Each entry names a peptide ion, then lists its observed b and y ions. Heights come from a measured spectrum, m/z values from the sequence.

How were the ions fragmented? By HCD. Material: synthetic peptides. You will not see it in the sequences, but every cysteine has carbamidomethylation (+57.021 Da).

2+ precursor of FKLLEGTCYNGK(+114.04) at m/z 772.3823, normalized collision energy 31
1. [261.156, 67] "y1"
2. [276.171, 100] "b2"
3. [318.177, 81] "y2"
4. [389.255, 70] "b3"
5. [432.220, 29] "y3"
6. [502.339, 28] "b4"
7. [578.259, 15] "y9^2"
8. [595.283, 20] "y4"
9. [631.381, 35] "b5"
10. [642.308, 7] "b11^2"
11. [688.403, 6] "b6"
12. [698.848, 13] "y11^2"
13. [789.451, 12] "b7"
14. [856.362, 14] "y6"
15. [913.383, 48] "y7"
16. [949.481, 12] "b8"
17. [1042.426, 38] "y8"
18. [1112.544, 19] "b9"
19. [1155.510, 33] "y9"
20. [1226.587, 22] "b10"
21. [1268.594, 34] "y10"
22. [1283.609, 17] "b11"

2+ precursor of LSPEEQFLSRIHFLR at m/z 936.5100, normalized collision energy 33
1. [175.119, 100] "y1"
2. [201.123, 7] "b2"
3. [288.203, 14] "y2"
4. [435.271, 21] "y3"
5. [572.330, 29] "y4"
6. [658.883, 64] "y10^2"
7. [685.414, 21] "y5"
8. [719.378, 14] "b12^2"
9. [723.404, 43] "y11^2"
10. [792.912, 14] "b13^2"
11. [836.452, 71] "y13^2"
12. [879.968, 21] "y14^2"
13. [1187.605, 14] "b10"
14. [1300.690, 14] "b11"
15. [1437.749, 14] "b12"
16. [1697.901, 21] "b14"

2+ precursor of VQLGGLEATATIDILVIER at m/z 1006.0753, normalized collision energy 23
1. [175.119, 13] "y1"
2. [228.134, 70] "b2"
3. [304.162, 27] "y2"
4. [341.218, 37] "b3"
5. [398.240, 13] "b4"
6. [417.246, 57] "y3"
7. [455.261, 20] "b5"
8. [516.314, 40] "y4"
9. [568.345, 57] "b6"
10. [629.398, 37] "y5"
11. [697.388, 60] "b7"
12. [742.482, 20] "y6"
13. [768.425, 57] "b8"
14. [857.509, 70] "y7"
15. [869.473, 30] "b9"
16. [892.512, 93] "y17^2"
17. [940.510, 33] "b10"
18. [956.541, 13] "y18^2"
19. [970.593, 40] "y8"
20. [1041.557, 13] "b11"
21. [1071.641, 90] "y9"
22. [1142.678, 83] "y10"
23. [1154.642, 10] "b12"
24. [1243.726, 100] "y11"
25. [1269.668, 7] "b13"
26. [1314.763, 87] "y12"
27. [1443.805, 77] "y13"
28. [1495.837, 7] "b15"
29. [1556.889, 13] "y14"
30. [1613.911, 13] "y15"
31. [1670.932, 27] "y16"
32. [1784.016, 10] "y17"

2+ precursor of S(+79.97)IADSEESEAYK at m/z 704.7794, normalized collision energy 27
1. [147.113, 13] "y1"
2. [281.090, 23] "b2"
3. [310.176, 12] "y2"
4. [352.127, 15] "b3"
5. [381.213, 14] "y3"
6. [510.256, 7] "y4"
7. [564.738, 5] "y10^2"
8. [597.288, 23] "y5"
9. [726.330, 29] "y6"
10. [855.373, 29] "y7"
11. [942.405, 63] "y8"
12. [1057.432, 96] "y9"
13. [1128.469, 100] "y10"

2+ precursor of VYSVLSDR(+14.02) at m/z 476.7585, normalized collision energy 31
1. [189.135, 14] "y1"
2. [263.139, 16] "b2"
3. [304.162, 2] "y2"
4. [350.171, 6] "b3"
5. [391.194, 14] "y3"
6. [504.278, 30] "y4"
7. [603.346, 14] "y5"
8. [690.378, 100] "y6"
9. [853.441, 14] "y7"

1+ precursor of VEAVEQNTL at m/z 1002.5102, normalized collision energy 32
1. [229.118, 47] "b2"
2. [233.150, 6] "y2"
3. [300.155, 100] "b3"
4. [347.193, 6] "y3"
5. [399.224, 25] "b4"
6. [475.251, 9] "y4"
7. [528.266, 14] "b5"
8. [604.294, 2] "y5"
9. [656.325, 9] "b6"
10. [703.362, 1] "y6"
11. [770.368, 5] "b7"
12. [774.399, 1] "y7"
13. [871.416, 4] "b8"

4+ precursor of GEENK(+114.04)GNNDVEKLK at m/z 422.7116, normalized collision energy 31
1. [147.113, 48] "y1"
2. [187.071, 91] "b2"
3. [194.650, 3] "y3^2"
4. [260.197, 44] "y2"
5. [308.705, 16] "y5^2"
6. [316.114, 9] "b3"
7. [336.651, 4] "b5^2"
8. [366.219, 8] "y6^2"
9. [388.292, 29] "y3"
10. [420.230, 6] "y10^3"
11. [423.240, 34] "y7^2"
12. [430.157, 11] "b4"
13. [458.244, 8] "y11^3"
14. [480.261, 21] "y8^2"
15. [501.258, 6] "y12^3"
16. [508.772, 87] "y9^2"
17. [517.334, 100] "y4"
18. [586.252, 3] "b10^2"
19. [616.403, 57] "y5"
20. [629.841, 12] "y10^2"
21. [686.863, 3] "y11^2"
22. [731.430, 32] "y6"
23. [845.473, 18] "y7"
24. [1016.537, 6] "y9"

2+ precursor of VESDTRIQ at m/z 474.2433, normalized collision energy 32
1. [147.076, 5] "y1"
2. [229.118, 24] "b2"
3. [260.160, 4] "y2"
4. [416.262, 4] "y3"
5. [517.309, 72] "y4"
6. [632.336, 11] "y5"
7. [688.326, 3] "b6"
8. [719.368, 100] "y6"
9. [848.411, 38] "y7"

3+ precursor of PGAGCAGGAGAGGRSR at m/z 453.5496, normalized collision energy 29
1. [155.081, 15] "b2"
2. [175.119, 1] "y1"
3. [226.119, 9] "b3"
4. [283.140, 3] "b4"
5. [330.680, 2] "y7^2"
6. [394.710, 2] "y9^2"
7. [423.220, 16] "y10^2"
8. [443.171, 3] "b5"
9. [458.739, 21] "y11^2"
10. [514.208, 2] "b6"
11. [538.754, 14] "y12^2"
12. [567.265, 37] "y13^2"
13. [602.784, 42] "y14^2"
14. [628.251, 2] "b8"
15. [631.294, 100] "y15^2"
16. [756.309, 2] "b10"

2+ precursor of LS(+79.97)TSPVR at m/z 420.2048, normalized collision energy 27
1. [175.119, 23] "y1"
2. [229.640, 10] "y4^2"
3. [274.187, 3] "y2"
4. [280.164, 1] "y5^2"
5. [281.090, 20] "b2"
6. [458.272, 76] "y4"
7. [469.169, 1] "b4"
8. [559.320, 100] "y5"
9. [726.318, 46] "y6"

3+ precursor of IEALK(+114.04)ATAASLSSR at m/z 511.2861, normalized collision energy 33
1. [175.119, 9] "y1"
2. [243.134, 58] "b2"
3. [262.151, 6] "y2"
4. [314.171, 34] "b3"
5. [349.183, 42] "y3"
6. [462.267, 30] "y4"
7. [549.299, 100] "y5"
8. [553.302, 24] "y10^2"
9. [609.844, 6] "y11^2"
10. [620.336, 80] "y6"
11. [645.362, 4] "y12^2"
12. [669.393, 4] "b5"
13. [691.373, 69] "y7"
14. [709.884, 3] "y13^2"
15. [740.430, 4] "b6"
16. [792.421, 66] "y8"
17. [863.458, 81] "y9"
18. [1105.596, 13] "y10"